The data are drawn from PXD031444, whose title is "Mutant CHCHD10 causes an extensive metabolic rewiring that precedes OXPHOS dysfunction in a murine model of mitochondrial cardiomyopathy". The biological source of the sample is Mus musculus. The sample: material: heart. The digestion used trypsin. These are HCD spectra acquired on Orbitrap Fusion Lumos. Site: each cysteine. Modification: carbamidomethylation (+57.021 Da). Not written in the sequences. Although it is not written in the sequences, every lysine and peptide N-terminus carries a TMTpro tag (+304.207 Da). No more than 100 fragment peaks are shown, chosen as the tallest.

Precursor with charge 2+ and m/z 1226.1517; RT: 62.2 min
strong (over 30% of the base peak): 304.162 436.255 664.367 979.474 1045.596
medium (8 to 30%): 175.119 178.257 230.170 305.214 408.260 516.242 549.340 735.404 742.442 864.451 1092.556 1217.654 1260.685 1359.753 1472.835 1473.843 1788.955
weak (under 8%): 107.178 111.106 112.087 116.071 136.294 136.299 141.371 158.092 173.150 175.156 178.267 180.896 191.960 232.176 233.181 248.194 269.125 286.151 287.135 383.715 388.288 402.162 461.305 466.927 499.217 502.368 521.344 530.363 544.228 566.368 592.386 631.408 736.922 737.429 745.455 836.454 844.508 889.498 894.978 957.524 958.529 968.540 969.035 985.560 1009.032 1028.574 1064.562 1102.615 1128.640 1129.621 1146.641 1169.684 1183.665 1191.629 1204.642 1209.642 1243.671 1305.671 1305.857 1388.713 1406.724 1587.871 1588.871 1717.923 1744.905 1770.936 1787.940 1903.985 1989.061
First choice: MLDAEDIVNTPKPDER
Confidence: 90%
PTMs: only the fixed ones | Molecular formula: C93[13C]14H177N23[15N]4O35S | Intensity explained: 81% | Backbone bonds with an ion: 13 of 15 | Species: Mus musculus | Neutral mass: 2450.289 Da
Peak labels: 304.16 [y2+]; 664.37 [b3+]; 436.26 [b1+]; 979.47 [b6+]; 1045.60 [y6+]; 305.21 [cleaved tag]; 175.12 [y1+]; 516.24 [y4+]; 408.26 [a1+]; 549.34 [b2+]; 1473.84 [y10+ M+1]; 742.44 [internal PKPD]; 1092.56 [b7+]; 1260.69 [y8+]; 1788.96 [y13+ M+1]; 1472.84 [y10+]; 1217.65 [precursor-NH3++]; 864.45 [b5+]; 1359.75 [y9+]; 735.40 [b4+]; 1146.64 [y7+]; 1191.63 [b8+]; 530.36 [internal PK]; 1787.94 [y13+]; 521.34 [a2+]; 287.14 [y2-NH3+]; 1243.67 [y8-NH3+]; 1028.57 [y6-NH3+]; 1588.87 [y11+ M+1]; 286.15 [y2-H2O+]; 1305.67 [b9+]; 1064.56 [a7+]; 969.04 [b12++ M+1]; 1129.62 [y7-NH3+]; 402.16 [y3-NH3+]; 1406.72 [b10+]; 1587.87 [y11+]; 737.43 [y10++ M+1]; 112.09 [immonium R-NH3]; 631.41 [internal TPK]; 736.92 [y10++]; 502.37 [internal PK-CO]; 158.09 [y1-NH3+]; 745.46 [internal NTPK]; 836.45 [a5+]; 1388.71 [b10-H2O+]; 499.22 [y4-NH3+]; 1128.64 [y7-H2O+]; 968.54 [b12++]; 1770.94 [y13-NH3+]